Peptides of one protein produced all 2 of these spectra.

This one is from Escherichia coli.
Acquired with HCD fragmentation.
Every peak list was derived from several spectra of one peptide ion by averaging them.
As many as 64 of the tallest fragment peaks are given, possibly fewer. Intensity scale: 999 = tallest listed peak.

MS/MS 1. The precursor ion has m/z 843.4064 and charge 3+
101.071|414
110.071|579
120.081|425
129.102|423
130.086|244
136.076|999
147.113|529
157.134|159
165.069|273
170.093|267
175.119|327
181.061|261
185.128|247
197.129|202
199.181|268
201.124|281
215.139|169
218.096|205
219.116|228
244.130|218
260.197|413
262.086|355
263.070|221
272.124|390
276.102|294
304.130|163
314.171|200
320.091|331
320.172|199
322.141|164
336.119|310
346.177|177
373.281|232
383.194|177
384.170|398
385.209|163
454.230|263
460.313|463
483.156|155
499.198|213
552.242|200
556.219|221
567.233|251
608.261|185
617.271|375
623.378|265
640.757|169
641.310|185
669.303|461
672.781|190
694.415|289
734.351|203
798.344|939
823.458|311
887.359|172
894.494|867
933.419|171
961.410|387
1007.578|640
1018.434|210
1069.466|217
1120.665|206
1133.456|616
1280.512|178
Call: M(+15.99)VHN(+0.98)GIEYGDM(+15.99)QLIAEAYSLLK 0.99
Interpreted peaks:
- imm. Q, 101.07
- imm. H, 110.07
- y1-H2O, 129.10
- y1-NH3, 130.09
- imm. Y, 136.08
- y1, 147.11
- int. IA-CO, 157.13
- int. IA, 185.13
- int. SL, 201.12
- a2, 219.12
- y2, 260.20
- int. DM(+15.99), 263.07
- int. AEA, 272.12
- int. M(+15.99)Q, 276.10
- int. AYS-H2O, 304.13
- int. IAE, 314.17
- int. GDM(+15.99), 320.09
- b3-CH4SO, 320.17
- int. AYS, 322.14
- int. YGD, 336.12
- y3, 373.28
- b3, 384.17
- int. IAEA, 385.21
- y4, 460.31
- int. YGDM(+15.99), 483.16
- b4, 499.20
- b5, 556.22
- b10++, 567.23
- y5, 623.38
- b11++, 640.76
- a6, 641.31
- b6, 669.30
- y6, 694.42
- b7-CH4SO, 734.35
- b7, 798.34
- y7, 823.46
- y8, 894.49
- a8, 933.42
- b8, 961.41
- y9, 1007.58
- b9, 1018.43
- b19-H2O++, 1069.47
- y10, 1120.67
- b10, 1133.46

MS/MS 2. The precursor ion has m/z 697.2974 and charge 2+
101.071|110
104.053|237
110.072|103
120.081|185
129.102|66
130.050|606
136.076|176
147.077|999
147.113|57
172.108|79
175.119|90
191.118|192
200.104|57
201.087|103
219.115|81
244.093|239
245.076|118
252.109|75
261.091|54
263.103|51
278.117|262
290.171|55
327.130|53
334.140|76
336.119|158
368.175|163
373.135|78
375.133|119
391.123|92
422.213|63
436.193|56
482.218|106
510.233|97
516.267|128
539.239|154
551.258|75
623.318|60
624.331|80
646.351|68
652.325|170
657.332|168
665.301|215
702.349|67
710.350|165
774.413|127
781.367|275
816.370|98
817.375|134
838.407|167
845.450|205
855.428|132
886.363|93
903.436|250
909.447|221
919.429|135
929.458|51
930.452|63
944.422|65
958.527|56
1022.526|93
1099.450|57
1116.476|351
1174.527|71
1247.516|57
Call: MVHNGIEYGDMQ 0.99
Interpreted peaks:
- imm. Q, 101.07
- imm. M, 104.05
- imm. H, 110.07
- y1-NH3, 130.05
- imm. Y, 136.08
- y1, 147.08
- int. HN, 252.11
- y2-NH3, 261.09
- y2, 278.12
- int. YGD, 336.12
- b3, 368.18
- y3-H2O, 375.13
- int. HNGI, 422.21
- b4, 482.22
- b5, 539.24
- a6, 624.33
- b6, 652.33
- b7, 781.37
- b8, 944.42
- b10-NH3, 1099.45
- b10, 1116.48
- b11, 1247.52

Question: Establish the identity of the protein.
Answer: 6-phosphogluconate dehydrogenase, decarboxylating (gnd, P00350).

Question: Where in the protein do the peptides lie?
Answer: MVHNGIEYGDMQ (184-195), MVHNGIEYGDMQLIAEAYSLLK (184-205).

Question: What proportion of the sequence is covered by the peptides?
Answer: They account for 22 of the protein's 468 residues (5%).